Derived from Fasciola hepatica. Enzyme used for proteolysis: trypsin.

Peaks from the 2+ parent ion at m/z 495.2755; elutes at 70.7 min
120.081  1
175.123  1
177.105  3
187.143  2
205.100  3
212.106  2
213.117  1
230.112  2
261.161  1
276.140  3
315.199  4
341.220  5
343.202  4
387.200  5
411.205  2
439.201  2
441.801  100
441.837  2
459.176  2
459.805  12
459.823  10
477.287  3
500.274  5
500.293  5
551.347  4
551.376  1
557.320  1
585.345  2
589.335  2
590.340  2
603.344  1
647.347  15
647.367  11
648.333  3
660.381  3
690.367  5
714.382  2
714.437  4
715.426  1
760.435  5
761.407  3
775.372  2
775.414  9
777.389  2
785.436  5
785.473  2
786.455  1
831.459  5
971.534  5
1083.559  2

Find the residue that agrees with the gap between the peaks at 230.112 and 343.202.
Subtraction gives 113.090, which matches the residue mass of leucine or isoleucine (L/I) (113.084).

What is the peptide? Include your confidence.
GTAIFLPDR (99%)

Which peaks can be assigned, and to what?
- y5+, 647.347
- y4+, 500.274
- y3+, 387.200
- y7+, 831.459
- y6+, 760.435
- a4+, 315.199
- b4+, 343.202
- b6-H2O+, 585.345
- b3-H2O+, 212.106
- b3+, 230.112
- b6+, 603.344
- Imm-F, 120.081

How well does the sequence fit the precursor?
+2.3 ppm, based on a calculated m/z of 495.2744.

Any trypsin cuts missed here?
No missed sites.

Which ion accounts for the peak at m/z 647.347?
The peak at m/z 647.347 is assigned to y5+, which represents the last 5 residues (FLPDR), charge 1+.